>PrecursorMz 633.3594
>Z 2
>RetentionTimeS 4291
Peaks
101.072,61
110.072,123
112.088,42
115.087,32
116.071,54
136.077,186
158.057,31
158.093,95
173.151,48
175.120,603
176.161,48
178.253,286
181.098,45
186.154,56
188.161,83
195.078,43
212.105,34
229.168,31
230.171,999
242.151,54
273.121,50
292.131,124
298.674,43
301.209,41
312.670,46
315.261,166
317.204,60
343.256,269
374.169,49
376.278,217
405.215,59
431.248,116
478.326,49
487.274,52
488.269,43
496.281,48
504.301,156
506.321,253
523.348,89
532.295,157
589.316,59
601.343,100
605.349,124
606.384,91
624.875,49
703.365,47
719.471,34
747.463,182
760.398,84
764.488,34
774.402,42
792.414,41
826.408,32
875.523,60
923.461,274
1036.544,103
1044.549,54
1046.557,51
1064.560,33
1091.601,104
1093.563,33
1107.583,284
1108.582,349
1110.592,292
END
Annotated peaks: y(1) +R (175.120); y(6) (760.398); y(7) +Y (923.461); b(1) +[+229.1629]-L (343.256); b(2) +Y (506.321); b(4) +QI (747.463); b(5) +Q (875.523); b(7) +TD (1091.601); y(1)-NH3 (158.093); y(2)-NH3 (273.121); y(3)-NH3 (374.169); a(1) (315.261); a(2) (478.326); a(3) (606.384); a(4) (719.471); int(YQI) (405.215); imm. Q (101.072); imm. R-NH3 (112.088); imm. Y (136.077); intact tag (230.171)
Peptide: [+229.1629]-LYQIQTDR
ID confidence: 0.99
Other possibilities: none close
Mods: a TMT 6/10/11-plex tag on the N-terminus
Formula: C53[13C]4H93N14[15N]O17
Calculated monoisotopic mass: 1264.6978 Da
Precursor error: +5.1 ppm
Explained intensity: 49%
Bond coverage: 5 of 7
Organism: Desulfitobacterium hafniense

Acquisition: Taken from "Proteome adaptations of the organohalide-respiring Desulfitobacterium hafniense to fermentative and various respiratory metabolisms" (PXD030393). The specimen is from Desulfitobacterium hafniense DCB-2. Recorded for this sample: strain: DCB-2; material: cells; extract: OFF-Gel peptide fraction; fraction: 07. Digestion protease: trypsin. Spectra from Orbitrap Fusion Lumos, fragmentation method HCD.